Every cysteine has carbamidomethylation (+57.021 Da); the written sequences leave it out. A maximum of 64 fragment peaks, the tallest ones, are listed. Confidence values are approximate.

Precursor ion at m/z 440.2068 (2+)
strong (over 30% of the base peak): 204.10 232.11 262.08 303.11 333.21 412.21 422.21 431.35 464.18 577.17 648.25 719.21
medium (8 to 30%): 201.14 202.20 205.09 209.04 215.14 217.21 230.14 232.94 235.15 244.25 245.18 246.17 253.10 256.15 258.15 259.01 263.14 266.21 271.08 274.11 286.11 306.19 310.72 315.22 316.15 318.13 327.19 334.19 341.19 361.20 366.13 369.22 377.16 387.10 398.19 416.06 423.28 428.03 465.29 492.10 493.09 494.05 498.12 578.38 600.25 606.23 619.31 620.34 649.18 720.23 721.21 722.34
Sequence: CAALMADK
Assignment confidence: firm
PTMs: only the fixed ones; Chemical formula: C35H62N10O12S2; Theoretical neutral mass: 878.3990 Da; Matched intensity: 49%; Backbone bonds with an ion: 6 of 7; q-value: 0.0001; Precursor neutral mass: 878.399 Da; Stretches of unproven order: D7-K8
Ion assignments:
  262.08 y2
  333.21 y3
  464.18 y4
  577.17 y5
  648.25 y6
  719.21 y7
  232.11 b2
  303.11 b3
  416.06 b4
  398.19 b4-H2O
  600.25 b6-H2O
  204.10 a2
  431.35 precursor-H2O^2
  465.29 y4+i
  649.18 y6+i
  720.23 y7+i

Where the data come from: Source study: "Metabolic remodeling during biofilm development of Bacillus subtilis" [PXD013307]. Organism of origin: Bacillus subtilis subsp. subtilis NCIB 3610 = ATCC 6051 = DSM 10. Conditions of this sample: strain: NCIB 3610; material: pellicle biofilm cells; time: 32 h. Enzyme used for proteolysis: trypsin. Acquired with HCD fragmentation. MS2 resolution: low (0.5 m/z tolerance).